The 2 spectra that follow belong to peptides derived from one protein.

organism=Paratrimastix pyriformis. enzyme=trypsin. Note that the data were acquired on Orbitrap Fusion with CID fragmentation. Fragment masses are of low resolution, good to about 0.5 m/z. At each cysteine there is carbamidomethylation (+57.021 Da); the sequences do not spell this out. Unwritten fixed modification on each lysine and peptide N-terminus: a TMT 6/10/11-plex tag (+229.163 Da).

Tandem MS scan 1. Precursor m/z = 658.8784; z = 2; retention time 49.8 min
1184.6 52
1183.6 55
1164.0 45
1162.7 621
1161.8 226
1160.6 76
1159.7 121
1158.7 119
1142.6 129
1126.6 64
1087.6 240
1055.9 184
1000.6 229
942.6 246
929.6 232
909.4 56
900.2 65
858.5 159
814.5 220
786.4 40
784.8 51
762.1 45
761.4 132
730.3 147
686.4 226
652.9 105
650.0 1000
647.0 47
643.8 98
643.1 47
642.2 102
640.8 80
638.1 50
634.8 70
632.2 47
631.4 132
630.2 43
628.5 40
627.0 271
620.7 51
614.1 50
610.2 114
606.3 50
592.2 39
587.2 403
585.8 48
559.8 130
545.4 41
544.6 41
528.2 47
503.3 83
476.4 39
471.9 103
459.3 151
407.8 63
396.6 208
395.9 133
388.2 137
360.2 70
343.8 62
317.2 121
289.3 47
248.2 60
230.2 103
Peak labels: 503.3 (y4), 631.4 (y5), 730.3 (y6), 858.5 (y7), 929.6 (y8), 1000.6 (y9), 317.2 (b1), 388.2 (b2), 459.3 (b3), 587.2 (b4), 686.4 (b5), 814.5 (b6), 942.6 (b7), 1142.6 (b9), 289.3 (a1), 360.2 (a2), 650.0 (precursor-H2O 2+)
Putative peptide: SAAQVQQISR, high

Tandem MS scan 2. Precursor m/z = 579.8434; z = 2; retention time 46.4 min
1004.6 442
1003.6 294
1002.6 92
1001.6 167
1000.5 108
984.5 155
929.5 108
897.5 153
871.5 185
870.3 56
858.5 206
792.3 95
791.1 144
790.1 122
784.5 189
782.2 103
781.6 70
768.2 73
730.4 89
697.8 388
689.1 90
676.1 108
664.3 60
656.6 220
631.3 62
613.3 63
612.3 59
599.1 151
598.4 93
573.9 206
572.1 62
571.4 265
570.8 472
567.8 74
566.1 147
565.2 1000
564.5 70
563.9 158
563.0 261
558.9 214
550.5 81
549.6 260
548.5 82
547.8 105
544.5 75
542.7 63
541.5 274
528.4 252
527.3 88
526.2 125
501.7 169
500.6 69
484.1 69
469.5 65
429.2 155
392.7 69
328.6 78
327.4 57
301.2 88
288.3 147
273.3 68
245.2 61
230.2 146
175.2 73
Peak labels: 175.2 (y1), 631.3 (y5), 730.4 (y6), 858.5 (y7), 301.2 (b1), 429.2 (b2), 528.4 (b3), 784.5 (b5), 897.5 (b6), 984.5 (b7), 245.2 (y2-NH3), 613.3 (y5-H2O), 273.3 (a1), 570.8 (precursor-H2O 2+)
Putative peptide: AQVQQISR, high

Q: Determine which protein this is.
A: 60S ribosomal protein L9 (PAPYR_7380, A0ABQ8UD58).

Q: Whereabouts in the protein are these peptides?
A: SAAQVQQISR (154-163), AQVQQISR (156-163).

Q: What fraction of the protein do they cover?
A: 10 of 187 residues (5%).